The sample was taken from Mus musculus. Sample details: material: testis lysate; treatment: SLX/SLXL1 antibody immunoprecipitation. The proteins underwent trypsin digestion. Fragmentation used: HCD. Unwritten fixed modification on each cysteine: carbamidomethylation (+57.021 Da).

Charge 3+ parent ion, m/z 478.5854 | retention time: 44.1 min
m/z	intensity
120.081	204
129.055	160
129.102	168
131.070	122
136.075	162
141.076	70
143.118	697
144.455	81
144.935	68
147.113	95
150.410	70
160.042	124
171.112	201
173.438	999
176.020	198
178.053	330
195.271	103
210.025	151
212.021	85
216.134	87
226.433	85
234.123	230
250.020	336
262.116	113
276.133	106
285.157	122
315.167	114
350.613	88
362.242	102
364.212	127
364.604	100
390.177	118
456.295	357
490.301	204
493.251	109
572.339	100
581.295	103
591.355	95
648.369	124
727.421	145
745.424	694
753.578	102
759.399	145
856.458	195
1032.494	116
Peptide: AVNFQEPGTGASKK, 0.99
Modifications: none | Chemical formula: C62H100N18O21 | Theoretical neutral mass: 1432.7310 Da | Error: +2.3 ppm | Matched intensity: 41% | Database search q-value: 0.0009 | Protein match: Coiled-coil domain-containing protein 160 (Ccdc160, Q3UYG1) | Measured neutral mass: 1432.734 Da | Stretches of unproven order: A1-V2, F4-E6, G10-A11, S12-K13
Peaks accounted for: 143.118 (a2); 745.424 (y8); 490.301 (y5); 120.081 (imm F); 171.112 (b2); 856.458 (y9-H2O); 129.102 (y1-H2O); 727.421 (y8-H2O); 364.212 (y8-H2O 2+); 648.369 (y7); 285.157 (b3); 390.177 (int. NFQ); 493.251 (y10-NH3 2+); 362.242 (y3); 147.113 (y1); 591.355 (y6)